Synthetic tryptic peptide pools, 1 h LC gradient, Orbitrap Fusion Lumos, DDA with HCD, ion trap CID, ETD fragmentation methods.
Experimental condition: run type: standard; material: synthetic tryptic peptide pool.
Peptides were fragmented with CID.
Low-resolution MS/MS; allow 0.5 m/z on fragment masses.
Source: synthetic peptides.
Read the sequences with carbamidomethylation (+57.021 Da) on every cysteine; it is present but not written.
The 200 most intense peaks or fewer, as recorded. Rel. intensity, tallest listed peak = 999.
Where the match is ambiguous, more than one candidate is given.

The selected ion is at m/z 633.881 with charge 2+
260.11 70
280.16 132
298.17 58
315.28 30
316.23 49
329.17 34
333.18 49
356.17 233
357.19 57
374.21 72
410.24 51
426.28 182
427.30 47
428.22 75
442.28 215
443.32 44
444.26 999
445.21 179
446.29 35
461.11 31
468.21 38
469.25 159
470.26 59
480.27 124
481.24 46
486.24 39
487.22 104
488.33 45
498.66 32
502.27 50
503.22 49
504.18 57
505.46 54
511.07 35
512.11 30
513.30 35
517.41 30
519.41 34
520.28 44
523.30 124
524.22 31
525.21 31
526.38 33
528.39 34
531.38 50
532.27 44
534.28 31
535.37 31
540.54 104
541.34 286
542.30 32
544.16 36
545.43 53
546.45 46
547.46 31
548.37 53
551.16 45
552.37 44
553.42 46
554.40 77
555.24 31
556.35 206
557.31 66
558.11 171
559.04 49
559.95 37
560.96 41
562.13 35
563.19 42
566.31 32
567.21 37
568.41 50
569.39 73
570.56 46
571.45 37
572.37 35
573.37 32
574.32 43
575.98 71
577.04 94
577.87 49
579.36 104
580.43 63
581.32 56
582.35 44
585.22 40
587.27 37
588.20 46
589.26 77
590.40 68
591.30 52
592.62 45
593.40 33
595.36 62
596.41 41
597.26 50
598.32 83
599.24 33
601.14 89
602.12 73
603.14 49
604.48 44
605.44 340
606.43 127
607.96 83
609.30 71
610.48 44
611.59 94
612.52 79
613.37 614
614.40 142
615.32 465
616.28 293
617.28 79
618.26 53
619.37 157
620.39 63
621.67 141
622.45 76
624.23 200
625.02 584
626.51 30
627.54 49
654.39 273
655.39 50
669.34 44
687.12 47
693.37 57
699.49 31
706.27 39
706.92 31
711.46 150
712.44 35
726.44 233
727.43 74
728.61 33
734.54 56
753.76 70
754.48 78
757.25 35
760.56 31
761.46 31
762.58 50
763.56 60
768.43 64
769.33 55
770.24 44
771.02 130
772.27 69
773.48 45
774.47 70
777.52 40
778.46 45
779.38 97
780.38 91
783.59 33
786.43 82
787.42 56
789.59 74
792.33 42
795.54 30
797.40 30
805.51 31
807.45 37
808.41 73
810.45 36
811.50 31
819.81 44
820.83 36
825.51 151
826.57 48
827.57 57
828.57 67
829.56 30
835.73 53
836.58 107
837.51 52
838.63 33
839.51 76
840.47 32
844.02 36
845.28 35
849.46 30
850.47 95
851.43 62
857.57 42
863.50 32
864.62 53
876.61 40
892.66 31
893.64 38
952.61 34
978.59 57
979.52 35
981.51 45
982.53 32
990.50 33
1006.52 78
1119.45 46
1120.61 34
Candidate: SVQLILGNPGLR [near certain]
Modified residues: none
Monoisotopic mass: 1265.7456 Da
Measured neutral mass: 1265.747 Da
Specificity: one end was not made by the enzyme
Fragment ions: b3-NH3 = 298.17; b4-H2O = 410.24; b4 = 428.22; y4 = 442.28; y4 isotope = 443.32; b5-H2O = 523.30; b5-H2O isotope = 524.22; b5 = 541.34; b5 isotope = 542.30; y5 = 556.35; y5 isotope = 557.31; y6 = 613.37; y6 isotope = 614.40; precursor-H2O^2+ = 625.02; b6 = 654.39; b6 isotope = 655.39; b7 = 711.46; b7 isotope = 712.44; y7 = 726.44; y7 isotope = 727.43; b8-H2O = 807.45; b8 = 825.51; b8 isotope = 826.57; y8 = 839.51; y8 isotope = 840.47; y9 = 952.61